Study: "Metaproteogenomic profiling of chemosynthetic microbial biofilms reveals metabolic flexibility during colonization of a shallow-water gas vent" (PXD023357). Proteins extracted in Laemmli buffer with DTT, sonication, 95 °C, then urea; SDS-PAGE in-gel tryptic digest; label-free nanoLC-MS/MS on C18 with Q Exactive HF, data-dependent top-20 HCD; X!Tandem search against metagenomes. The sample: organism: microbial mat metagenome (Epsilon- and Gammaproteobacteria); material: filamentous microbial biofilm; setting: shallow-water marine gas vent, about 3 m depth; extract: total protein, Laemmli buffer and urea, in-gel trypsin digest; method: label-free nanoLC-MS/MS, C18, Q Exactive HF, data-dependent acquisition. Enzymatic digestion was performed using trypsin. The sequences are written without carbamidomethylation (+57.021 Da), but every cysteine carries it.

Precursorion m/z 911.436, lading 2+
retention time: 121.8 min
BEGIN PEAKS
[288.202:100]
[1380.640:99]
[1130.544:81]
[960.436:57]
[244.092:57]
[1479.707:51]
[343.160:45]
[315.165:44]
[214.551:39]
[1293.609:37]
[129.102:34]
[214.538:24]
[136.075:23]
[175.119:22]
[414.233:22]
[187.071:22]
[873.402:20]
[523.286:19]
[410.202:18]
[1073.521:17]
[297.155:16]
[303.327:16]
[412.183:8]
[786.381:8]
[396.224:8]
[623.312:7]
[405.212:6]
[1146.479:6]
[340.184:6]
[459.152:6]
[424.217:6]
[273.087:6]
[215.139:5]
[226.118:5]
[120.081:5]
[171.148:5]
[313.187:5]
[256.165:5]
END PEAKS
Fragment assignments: y1+ +R (175.12), y2+ +I (288.20), y5+ +GYD (623.31), y6+ +Y (786.38), y7+ +S (873.40), y8+ +S (960.44), y9+ +L (1073.52), y10+ +G (1130.54), y11+ +Y (1293.61), y12+ +S (1380.64), y13+ +V (1479.71), b2+ +GE (187.07), b3+ +G (244.09), b4+ +V (343.16), b5-H2O+ (424.22), a4+ (315.17), internal-GVV (256.17), immonium Y (136.08)
Peptide: GEGVVSYGLSSYGYDIR
Confidence: 99%
PTMs: none
Matched intensity: 73%
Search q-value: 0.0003
Neutral mass: 1820.857 Da
Residues the ladder does not order: G1-E2, G13-D15